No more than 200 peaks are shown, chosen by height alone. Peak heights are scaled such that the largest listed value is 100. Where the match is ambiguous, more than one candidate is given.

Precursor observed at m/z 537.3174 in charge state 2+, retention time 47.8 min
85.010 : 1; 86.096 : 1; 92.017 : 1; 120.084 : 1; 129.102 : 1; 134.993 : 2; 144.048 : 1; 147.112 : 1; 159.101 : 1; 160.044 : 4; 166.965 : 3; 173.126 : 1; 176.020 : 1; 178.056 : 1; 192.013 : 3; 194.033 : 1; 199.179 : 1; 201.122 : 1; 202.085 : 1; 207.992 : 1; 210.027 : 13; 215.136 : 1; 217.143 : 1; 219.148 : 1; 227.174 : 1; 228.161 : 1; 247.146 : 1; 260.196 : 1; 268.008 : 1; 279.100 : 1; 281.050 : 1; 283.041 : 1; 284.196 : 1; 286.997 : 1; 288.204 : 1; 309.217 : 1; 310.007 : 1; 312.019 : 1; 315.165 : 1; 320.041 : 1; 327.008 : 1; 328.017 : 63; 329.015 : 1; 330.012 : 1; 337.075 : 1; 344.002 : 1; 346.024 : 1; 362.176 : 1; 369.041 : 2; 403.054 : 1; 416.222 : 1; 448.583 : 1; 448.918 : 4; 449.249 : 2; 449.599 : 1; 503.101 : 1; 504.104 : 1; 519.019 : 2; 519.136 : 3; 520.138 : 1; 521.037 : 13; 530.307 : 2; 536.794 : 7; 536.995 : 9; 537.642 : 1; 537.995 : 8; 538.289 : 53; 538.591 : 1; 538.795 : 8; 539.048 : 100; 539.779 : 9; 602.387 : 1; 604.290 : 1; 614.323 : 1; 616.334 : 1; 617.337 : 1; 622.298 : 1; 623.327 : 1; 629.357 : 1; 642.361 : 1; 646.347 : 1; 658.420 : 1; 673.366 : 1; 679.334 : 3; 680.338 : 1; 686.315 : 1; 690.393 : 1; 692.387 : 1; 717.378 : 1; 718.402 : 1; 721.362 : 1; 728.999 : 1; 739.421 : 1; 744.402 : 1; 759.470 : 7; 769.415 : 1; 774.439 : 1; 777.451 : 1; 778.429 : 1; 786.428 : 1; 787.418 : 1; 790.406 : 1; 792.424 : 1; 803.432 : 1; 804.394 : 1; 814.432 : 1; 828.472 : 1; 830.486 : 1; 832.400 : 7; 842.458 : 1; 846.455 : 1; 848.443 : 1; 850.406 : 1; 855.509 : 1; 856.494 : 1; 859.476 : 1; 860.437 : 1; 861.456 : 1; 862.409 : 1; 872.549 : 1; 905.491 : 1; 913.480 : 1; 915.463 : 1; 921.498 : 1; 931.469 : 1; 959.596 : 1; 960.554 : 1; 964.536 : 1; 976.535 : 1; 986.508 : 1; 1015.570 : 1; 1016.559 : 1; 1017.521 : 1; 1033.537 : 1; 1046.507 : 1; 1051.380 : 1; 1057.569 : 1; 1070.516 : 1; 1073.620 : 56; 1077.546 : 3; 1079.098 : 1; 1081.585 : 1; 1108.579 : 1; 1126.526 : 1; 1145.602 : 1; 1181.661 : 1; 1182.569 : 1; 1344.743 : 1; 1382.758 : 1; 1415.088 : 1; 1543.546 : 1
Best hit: NSITKIELR (0.90)
Modified residues: none; Theoretical neutral mass: 1072.6241 Da; Error: -3.5 ppm; Backbone bonds with an ion: 5 of 8
Fragment assignments: 288.204 = y2 | 658.420 = y5 | 759.470 = y6 | 872.549 = y7 | 959.596 = y8 | 202.085 = b2 | 315.165 = b3 | 416.222 = b4 | 786.428 = b7 | 769.415 = b7-NH3 | 86.096 = immonium L/I

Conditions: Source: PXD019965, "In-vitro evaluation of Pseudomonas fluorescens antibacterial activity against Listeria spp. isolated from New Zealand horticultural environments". The sample originates from Pseudomonas fluorescens. Experimental condition: material: cells; medium: BHI broth; time: 24 h growth; extract: whole-cell lysate, tryptic digest. Enzymatic digestion was performed using trypsin. Data acquired on TripleTOF 6600.